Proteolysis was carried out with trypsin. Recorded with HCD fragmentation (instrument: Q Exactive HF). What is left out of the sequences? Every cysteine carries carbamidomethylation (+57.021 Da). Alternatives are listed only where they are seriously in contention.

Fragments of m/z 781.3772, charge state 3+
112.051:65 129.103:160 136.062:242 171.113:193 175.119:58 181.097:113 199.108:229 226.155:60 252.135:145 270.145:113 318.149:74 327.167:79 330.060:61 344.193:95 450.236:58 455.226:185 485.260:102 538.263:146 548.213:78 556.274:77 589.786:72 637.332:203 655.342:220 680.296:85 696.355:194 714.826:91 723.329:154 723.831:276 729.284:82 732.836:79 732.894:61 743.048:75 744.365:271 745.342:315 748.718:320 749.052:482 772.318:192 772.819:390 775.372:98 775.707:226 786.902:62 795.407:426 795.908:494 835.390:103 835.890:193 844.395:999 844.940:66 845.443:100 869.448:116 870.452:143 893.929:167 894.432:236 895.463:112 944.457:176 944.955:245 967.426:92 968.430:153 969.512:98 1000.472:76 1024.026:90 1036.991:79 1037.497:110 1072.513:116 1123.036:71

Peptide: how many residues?
21 residues.

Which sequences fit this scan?
PTAGQTVPTPQQS[Phospho]PKPQEQSR, 99%

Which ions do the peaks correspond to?
175.119 → y1
744.365 → y6
969.512 → y8
485.260 → y8^2
745.342 → y12^2
844.395 → y14^2
893.929 → y15^2
944.457 → y16^2
1036.991 → y18^2
1072.513 → y19^2
1123.036 → y20^2
199.108 → b2
270.145 → b3
327.167 → b4
455.226 → b5
556.274 → b6
655.342 → b7
696.355 → y12-H3PO4^2
795.407 → y14-H3PO4^2
835.390 → y14-H2O^2
844.940 → y15-H3PO4^2
895.463 → y16-H3PO4^2
181.097 → b2-H2O
252.135 → b3-H2O
538.263 → b6-H2O
637.332 → b7-H2O
171.113 → a2
748.718 → parent-H3PO4^3
775.372 → parent-H2O^3
775.707 → parent-NH3^3
226.155 → int PK
749.052 → parent-H3PO4^3+i
795.908 → y14-H3PO4^2+i
835.890 → y14-H2O^2+i
845.443 → y15-H3PO4^2+i
894.432 → y15^2+i
944.955 → y16^2+i
1037.497 → y18^2+i

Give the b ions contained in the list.
b2, b3, b4, b5, b6 and b7.